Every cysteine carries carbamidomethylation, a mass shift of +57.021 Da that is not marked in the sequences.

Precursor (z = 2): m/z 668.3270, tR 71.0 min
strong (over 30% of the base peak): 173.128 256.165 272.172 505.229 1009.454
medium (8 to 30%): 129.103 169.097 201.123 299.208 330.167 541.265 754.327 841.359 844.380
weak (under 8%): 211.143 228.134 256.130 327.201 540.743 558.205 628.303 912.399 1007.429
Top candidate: VGVAPASPVCAGGGH
Confidence: 0.90
PTMs: only the fixed ones
Chemical formula: C56H90N18O18S
Calculated mass: 1334.6401 Da
Precursor error: -0.5 ppm
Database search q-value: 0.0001
Source protein: DNA-binding transcriptional dual regulator (bolA, Q88M18)
Species: Pseudomonas putida
Neutral mass: 1334.639 Da
Residues whose order the peaks leave open: V1-V3, P8-V9, C10-H15
Marked peaks:
| m/z | ion |
|---|---|
| 129.103 | a(2)+ |
| 169.097 | internal-AP |
| 228.134 | internal-GVA |
| 256.130 | internal-PAS |
| 256.165 | b(3)+ |
| 299.208 | a(4)+ |
| 327.201 | b(4)+ |
| 505.229 | y(11)++ |
| 540.743 | y(12)++ |
| 558.205 | y(6)+ |
| 754.327 | y(8)+ |
| 841.359 | y(9)+ |
| 912.399 | y(10)+ |
| 1009.454 | y(11)+ |

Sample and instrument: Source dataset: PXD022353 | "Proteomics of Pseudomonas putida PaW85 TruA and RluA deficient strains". Origin (species): Pseudomonas putida KT2440. The sample: strain: PaW85 (KT2440 isogenic); material: whole cells; genotype: truA deletion; medium: M9 glucose + casamino acids; time: mid-log phase. Protease used: trypsin. The measurements were made on LTQ Orbitrap XL.